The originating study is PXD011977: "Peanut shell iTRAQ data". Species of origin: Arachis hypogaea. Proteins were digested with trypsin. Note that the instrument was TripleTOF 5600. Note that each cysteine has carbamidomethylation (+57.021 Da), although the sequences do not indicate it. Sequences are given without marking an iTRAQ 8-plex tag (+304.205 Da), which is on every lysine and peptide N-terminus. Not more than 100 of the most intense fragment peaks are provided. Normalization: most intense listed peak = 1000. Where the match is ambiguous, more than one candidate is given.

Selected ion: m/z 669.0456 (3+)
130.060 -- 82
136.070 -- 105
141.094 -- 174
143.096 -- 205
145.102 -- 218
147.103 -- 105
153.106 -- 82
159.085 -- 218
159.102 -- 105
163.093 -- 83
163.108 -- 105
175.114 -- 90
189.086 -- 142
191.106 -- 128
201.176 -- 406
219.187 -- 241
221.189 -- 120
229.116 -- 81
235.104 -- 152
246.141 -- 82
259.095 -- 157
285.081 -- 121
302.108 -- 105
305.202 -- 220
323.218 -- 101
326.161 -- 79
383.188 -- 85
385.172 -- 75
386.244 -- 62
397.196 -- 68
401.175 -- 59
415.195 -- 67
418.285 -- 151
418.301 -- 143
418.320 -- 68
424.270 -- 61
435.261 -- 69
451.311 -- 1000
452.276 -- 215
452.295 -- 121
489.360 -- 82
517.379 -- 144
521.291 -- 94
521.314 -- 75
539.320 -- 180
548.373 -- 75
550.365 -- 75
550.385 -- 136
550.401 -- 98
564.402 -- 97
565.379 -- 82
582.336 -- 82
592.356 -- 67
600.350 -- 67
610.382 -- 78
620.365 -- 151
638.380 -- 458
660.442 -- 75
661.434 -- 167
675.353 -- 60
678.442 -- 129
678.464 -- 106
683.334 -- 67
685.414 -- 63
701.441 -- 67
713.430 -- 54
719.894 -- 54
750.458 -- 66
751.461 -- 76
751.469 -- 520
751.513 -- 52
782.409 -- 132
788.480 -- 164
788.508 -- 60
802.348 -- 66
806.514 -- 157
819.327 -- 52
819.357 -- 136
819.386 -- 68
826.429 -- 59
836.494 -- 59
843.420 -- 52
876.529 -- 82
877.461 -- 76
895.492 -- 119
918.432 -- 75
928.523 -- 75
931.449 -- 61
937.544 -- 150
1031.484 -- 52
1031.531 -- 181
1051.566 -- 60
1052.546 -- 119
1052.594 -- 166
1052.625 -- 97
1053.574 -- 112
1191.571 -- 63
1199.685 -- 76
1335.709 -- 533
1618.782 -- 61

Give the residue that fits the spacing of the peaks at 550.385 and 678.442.
The step is 128.057; glutamine (Q) has residue mass 128.059 and matches it.

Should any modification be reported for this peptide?
No reportable modification.

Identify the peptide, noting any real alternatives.
FSVIWDFQQVK, 98%

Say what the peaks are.
y(1) (451.311), b(4) (751.469), b(3) (638.380), b(1) (452.276), b(2) (539.320), y(4) (806.514), b(3)-H2O (620.365), b(5) (937.544), y(2) (550.385), y(3) (678.442), a(3) (610.382), internal IWD (415.195), y(6)-NH3 (1051.566)

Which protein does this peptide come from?
Uncharacterized protein (Ahy_A10g049345, A0A445B6X0), residues 562 to 572.

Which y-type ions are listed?
y1, y2, y3 and y4.